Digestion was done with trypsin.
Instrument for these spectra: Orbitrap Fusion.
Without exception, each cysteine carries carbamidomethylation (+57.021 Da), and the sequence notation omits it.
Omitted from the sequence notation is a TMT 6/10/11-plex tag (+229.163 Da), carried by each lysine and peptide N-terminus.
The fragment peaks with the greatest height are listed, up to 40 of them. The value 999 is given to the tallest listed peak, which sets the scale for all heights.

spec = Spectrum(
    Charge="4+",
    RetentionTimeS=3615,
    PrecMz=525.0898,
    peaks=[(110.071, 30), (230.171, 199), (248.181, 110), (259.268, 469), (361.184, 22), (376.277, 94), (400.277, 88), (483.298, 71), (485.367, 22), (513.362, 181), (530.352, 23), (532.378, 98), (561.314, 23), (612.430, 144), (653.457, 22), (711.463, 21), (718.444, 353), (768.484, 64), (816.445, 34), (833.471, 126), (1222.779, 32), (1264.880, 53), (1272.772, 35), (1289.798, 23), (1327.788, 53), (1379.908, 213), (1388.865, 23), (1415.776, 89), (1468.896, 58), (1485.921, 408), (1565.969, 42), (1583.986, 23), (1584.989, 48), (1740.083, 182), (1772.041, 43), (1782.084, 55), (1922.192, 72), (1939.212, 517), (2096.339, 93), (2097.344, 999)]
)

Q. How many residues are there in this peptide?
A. Its length is 13 residues.

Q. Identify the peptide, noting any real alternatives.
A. GLLVPVVKN[+0.9840]ADRK (almost certain, 99%)

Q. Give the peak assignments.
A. parent (2097.344), y9 (1485.921), y4 (718.444), b9 (1379.908), whole tag (230.171), b3 (513.362), b4 (612.430), y5 (833.471), y2 (532.378), y1 (376.277), b2 (400.277), internal-PVVKN[+0.9840] (768.484), y9-NH3 (1468.896), b8 (1264.880), y10 (1584.989), b11 (1565.969), y7-NH3 (1272.772), y5-NH3 (816.445), y8 (1388.865), y7 (1289.798), internal-PVVK (653.457), a3 (485.367)